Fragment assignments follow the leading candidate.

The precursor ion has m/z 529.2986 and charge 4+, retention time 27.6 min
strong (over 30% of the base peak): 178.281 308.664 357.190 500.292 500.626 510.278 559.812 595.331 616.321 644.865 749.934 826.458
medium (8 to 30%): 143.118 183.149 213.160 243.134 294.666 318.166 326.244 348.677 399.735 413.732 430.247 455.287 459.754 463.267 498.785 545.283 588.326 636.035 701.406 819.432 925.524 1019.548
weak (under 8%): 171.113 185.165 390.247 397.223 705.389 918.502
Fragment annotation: [(390.25, "y3 +SRK"), (705.39, "y6 +DSI"), (819.43, "y7 +N"), (918.50, "y8 +V"), (459.75, "y8^2+"), (1019.55, "y9 +T"), (510.28, "y9^2+"), (559.81, "y10^2+ +V"), (595.33, "y11^2+ +A"), (397.22, "y11^3+"), (644.87, "y12^2+ +V"), (430.25, "y12^3+"), (701.41, "y13^2+ +I"), (749.93, "y14^2+ +P"), (500.29, "y14^3+"), (545.28, "b4"), (616.32, "b5 +A"), (308.66, "b5^2+"), (357.19, "b6^2+ +P"), (826.46, "b7 +I"), (413.73, "b7^2+"), (925.52, "b8 +V"), (463.27, "b8^2+"), (498.79, "b9^2+ +A"), (348.68, "b6-NH3^2+"), (588.33, "a5"), (143.12, "int. VA-CO"), (171.11, "int. VA"), (185.17, "int. IV-CO"), (213.16, "int. IV"), (500.63, "y14^3+ M+1")]
Sequence: YRPQAPIVAVTVNDSISRK (confidence 99%)
Chemical formula: C93H156N28O28
Theoretical neutral mass: 2113.1644 Da
Precursor error: +0.4 ppm
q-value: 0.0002
Species: Bacillus subtilis
Precursor neutral mass: 2113.165 Da
Residues the ladder does not order: Y1-Q4, D14-I16, S17-K19

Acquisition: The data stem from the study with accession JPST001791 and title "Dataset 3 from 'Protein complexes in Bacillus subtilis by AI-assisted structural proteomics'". Derived from Bacillus subtilis subsp. subtilis str. 168. Sample details: strain: 168; material: cells, soluble proteome; treatment: in-cell crosslinking with DSSO; extract: crosslinked peptides enriched by cation exchange and size exclusion chromatography. Proteins were digested with trypsin. Mass spectrometer: Orbitrap Fusion Lumos.